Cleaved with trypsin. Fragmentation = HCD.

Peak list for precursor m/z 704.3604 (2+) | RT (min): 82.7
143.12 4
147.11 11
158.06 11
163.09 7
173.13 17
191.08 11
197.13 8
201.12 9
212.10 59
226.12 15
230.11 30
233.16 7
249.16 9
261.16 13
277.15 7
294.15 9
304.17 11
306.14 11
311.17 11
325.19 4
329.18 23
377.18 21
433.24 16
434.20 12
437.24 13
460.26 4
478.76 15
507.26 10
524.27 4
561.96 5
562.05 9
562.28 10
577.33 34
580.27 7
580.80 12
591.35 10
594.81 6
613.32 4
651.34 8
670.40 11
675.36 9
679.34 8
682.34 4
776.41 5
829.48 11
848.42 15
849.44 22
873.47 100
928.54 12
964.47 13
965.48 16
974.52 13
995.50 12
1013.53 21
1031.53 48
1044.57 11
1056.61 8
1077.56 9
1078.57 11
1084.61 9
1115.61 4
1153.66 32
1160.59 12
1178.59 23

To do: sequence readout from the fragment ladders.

Precursor neutral mass is 1406.706 Da (m/z 704.3604, charge state 2+).

y series, C-terminal end first, starting from the mass of water plus a proton (19.018):
y1 147.11: +128.09 = K
y2 261.16: +114.05 = N
y4 433.24: +172.08 = a gap that may be A + T (this step gives no order)
y5 562.28: +129.04 = E
y6 675.36: +113.08 = L/I
y7 776.41: +101.05 = T
y8 873.47: +97.06 = P
y9 974.52: +101.05 = T
y10 1031.53: +57.01 = G
y11 1178.59: +147.06 = F
The gap from the last y ion to the whole peptide (MH+) is 229.12, which corresponds to a gap that may be K + T, or Q + T (this step gives no order)

Here is the b series, read from the N-terminus and starting from a proton (1.007):
b2 230.11: +229.10 = a gap that may be Q + T (this step gives no order)
b3 377.18: +147.07 = F
b4 434.20: +57.02 = G

Sequence with mass gaps: <gap 229.10>FGTPTLE<gap 172.08>NK. I and L are not distinguished.

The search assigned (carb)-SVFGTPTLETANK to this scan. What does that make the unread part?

(carb)-SV weighs 229.106, for the gap of 229.10.
TA weighs 172.085, for the gap of 172.08.
Peptide mass: 1406.704 Da (calculated).

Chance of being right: 0.99
Fragment annotation: 147.11 y1 +K | 261.16 y2 +N | 433.24 y4 +TA | 562.28 y5 +E | 675.36 y6 +L | 776.41 y7 +T | 873.47 y8 +P | 437.24 y8²⁺ | 974.52 y9 +T | 1031.53 y10 +G | 1178.59 y11 +F | 230.11 b2 +(carb)-SV | 377.18 b3 +F | 434.20 b4 +G | 329.18 y6-H2O²⁺ | 478.76 y9-H2O²⁺ | 1013.53 y10-H2O | 507.26 y10-H2O²⁺ | 1160.59 y11-H2O | 580.80 y11-H2O²⁺ | 212.10 b2-H2O | 304.17 internal VFG | 306.14 internal FGT | 613.32 internal PTLETA